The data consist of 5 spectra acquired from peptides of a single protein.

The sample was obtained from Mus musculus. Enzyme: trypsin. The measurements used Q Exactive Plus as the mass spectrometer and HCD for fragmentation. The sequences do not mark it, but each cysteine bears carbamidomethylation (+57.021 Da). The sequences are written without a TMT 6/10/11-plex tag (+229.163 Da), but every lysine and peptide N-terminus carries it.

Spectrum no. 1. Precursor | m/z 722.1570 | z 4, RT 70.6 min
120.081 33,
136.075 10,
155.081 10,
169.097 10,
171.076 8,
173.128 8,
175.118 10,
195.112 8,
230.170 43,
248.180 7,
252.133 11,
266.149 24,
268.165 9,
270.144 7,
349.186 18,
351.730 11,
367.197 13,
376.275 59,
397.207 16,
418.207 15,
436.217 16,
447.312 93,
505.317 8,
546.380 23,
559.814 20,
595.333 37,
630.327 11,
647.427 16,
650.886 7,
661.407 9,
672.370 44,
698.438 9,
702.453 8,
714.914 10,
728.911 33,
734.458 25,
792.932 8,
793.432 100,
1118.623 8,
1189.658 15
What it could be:
1. KDWTEAPGLEPPATSLSTVAK (99%)
Fragment assignments:
b10++	793.43
y2+	447.31
y1+	376.28
b8++	672.37
whole tag	230.17
b6++	595.33
b9++	728.91
y5+	734.46
int(PPA)	266.15
y3+	546.38
b5++	559.81
y4+	647.43
int(PGLE)	397.21
b6+	1189.66
int(PPAT)	367.20
int(PAT-H2O)	252.13
b2++	351.73
int(PG)	155.08
int(AP)	169.10
int(PGL)	268.17
int(PP)	195.11
b5+	1118.62
b2+	702.45
int(PAT)	270.14
y11++	650.89

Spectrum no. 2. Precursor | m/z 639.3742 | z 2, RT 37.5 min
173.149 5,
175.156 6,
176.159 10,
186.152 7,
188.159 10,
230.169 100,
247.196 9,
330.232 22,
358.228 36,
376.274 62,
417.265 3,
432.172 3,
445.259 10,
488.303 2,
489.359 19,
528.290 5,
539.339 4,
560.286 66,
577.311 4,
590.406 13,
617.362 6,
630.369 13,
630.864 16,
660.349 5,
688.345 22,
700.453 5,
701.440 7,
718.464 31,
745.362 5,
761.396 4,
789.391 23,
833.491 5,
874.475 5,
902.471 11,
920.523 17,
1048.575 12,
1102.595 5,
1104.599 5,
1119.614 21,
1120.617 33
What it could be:
1. QSDQTIK (99%)
Fragment assignments:
whole tag	230.17
b3+	560.29
y1+	376.27
b1+	358.23
y4+	718.46
b5+	789.39
b4+	688.35
a1+	330.23
y2+	489.36
y6+	920.52
precursor-NH3++	630.86
y3+	590.41
precursor-H2O++	630.37
b6+	902.47
b2+	445.26
y4-NH3+	701.44
a4+	660.35
y5+	833.49
a6+	874.48
y4-H2O+	700.45
a5+	761.40
a2+	417.27
int(SDQT)	432.17

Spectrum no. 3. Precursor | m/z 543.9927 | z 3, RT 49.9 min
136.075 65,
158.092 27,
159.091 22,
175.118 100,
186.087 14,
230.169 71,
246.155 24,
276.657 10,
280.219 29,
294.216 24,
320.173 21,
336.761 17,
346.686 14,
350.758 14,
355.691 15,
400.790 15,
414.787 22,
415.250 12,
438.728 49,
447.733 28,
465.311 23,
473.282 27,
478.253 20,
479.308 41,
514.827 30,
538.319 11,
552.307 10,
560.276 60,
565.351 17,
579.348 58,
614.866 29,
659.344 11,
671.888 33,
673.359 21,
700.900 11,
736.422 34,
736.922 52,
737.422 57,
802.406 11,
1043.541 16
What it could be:
1. KLQEAEANLR (99%)
Fragment assignments:
y1+	175.12
whole tag	230.17
b6++	579.35
b4++	479.31
b8++	671.89
b5++	514.83
b7++	614.87
y4+	473.28
y1-NH3+	158.09
b1++	294.22
b3++	414.79
y6+	673.36
y9+	1043.54
b2++	350.76
y7+	802.41
precursor-NH3+++	538.32

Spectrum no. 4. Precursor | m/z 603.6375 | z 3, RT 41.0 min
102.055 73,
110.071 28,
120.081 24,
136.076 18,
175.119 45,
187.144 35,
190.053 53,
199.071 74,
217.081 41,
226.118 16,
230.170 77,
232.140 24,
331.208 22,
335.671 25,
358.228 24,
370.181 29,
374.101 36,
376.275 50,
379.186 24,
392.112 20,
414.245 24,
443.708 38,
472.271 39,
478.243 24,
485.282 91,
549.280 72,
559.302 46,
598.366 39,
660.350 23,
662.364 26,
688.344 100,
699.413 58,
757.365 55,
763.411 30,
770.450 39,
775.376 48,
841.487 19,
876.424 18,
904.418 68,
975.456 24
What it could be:
1. QGGSESEAATLAM[Oxidation]VGR (99%)
Fragment assignments:
b5+	688.34
y5-CH4SO+	485.28
whole tag	230.17
Imm-E	102.06
y5+	549.28
b7+	904.42
y7-CH4SO+	699.41
b6-H2O+	757.37
b6+	775.38
b4+	559.30
y1+	175.12
y8-CH4SO+	770.45
y6-CH4SO+	598.37
b3+	472.27
y7+	763.41
y6+	662.36
y2+	232.14
b1+	358.23
b8+	975.46
y4-CH4SO+	414.25
y4+	478.24
a5+	660.35
y3+	331.21
y9-CH4SO+	841.49
a7+	876.42

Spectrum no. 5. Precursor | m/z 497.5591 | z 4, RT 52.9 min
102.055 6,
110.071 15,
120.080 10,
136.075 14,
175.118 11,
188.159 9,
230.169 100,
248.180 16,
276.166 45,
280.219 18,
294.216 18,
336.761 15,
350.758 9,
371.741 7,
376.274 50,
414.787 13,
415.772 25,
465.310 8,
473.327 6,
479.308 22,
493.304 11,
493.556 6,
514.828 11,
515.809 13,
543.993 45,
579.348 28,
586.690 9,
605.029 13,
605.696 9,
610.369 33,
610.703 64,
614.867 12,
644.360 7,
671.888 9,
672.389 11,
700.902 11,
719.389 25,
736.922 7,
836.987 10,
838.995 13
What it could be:
1. KLQEAEANLRK (99%)
Fragment assignments:
whole tag	230.17
y1+	376.27
b6++	579.35
y5++	415.77
b4++	479.31
b1++	294.22
b3++	414.79
y7++	515.81
b7++	614.87
b5++	514.83
b8++ isotope	672.39
y10++	700.90
precursor-NH3++++	493.30
b2++	350.76
b8++	671.89
y9++	644.36
y4-NH3++	371.74
Imm-E	102.06
precursor-NH3++++ isotope	493.56

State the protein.
Rho GTPase-activating protein 45 (Arhgap45, Q3TBD2).

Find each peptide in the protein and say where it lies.
KDWTEAPGLEPPATSLSTVAK (36-56), KLQEAEANLR (393-402), KLQEAEANLRK (393-403), QSDQTIK (496-502), QGGSESEAATLAMVGR (872-887).

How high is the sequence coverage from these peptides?
55/1116 residues (5%).